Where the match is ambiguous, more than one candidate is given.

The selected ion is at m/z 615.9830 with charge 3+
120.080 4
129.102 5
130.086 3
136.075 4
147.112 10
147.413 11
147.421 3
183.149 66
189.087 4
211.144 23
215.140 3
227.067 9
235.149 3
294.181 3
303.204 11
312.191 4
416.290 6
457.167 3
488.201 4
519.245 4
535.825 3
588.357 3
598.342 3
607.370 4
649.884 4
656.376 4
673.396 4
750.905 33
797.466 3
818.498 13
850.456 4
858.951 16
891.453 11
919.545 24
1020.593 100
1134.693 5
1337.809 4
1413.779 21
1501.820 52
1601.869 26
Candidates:
* (+42.01)-SDTSDLDRQIEQLKR (99%)
Elemental formula: C75H128N24O30
Monoisotopic mass: 1844.9228 Da
Precursor error: +2.4 ppm
Explained intensity: 24%
Bonds covered: 8 of 14
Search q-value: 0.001
Precursor neutral mass: 1844.927 Da
Fragment ions:
b2-H2O+: 227.07
y3+: 416.29
y8++: 535.83
y10++: 649.88
y5-NH3+: 656.38
y5+: 673.40
y12++: 750.91
y14++: 858.95
y11+: 1413.78
y13+: 1601.87

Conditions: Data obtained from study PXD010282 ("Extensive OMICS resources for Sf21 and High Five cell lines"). The study's record names Spodoptera frugiperda and Trichoplusia ni. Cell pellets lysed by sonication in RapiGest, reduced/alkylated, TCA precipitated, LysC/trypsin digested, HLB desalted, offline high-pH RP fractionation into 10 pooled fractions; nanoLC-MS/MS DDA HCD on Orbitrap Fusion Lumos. Conditions of this sample: strain: High Five; material: cells; extract: tryptic peptides, high pH reversed-phase prefractionated; method: MaxQuant Andromeda peak list, HCD FTMS. Protein digestion was performed with trypsin. These are deconvoluted peaks, so an ion of higher charge, the precursor included, can appear at its 1+ m/z.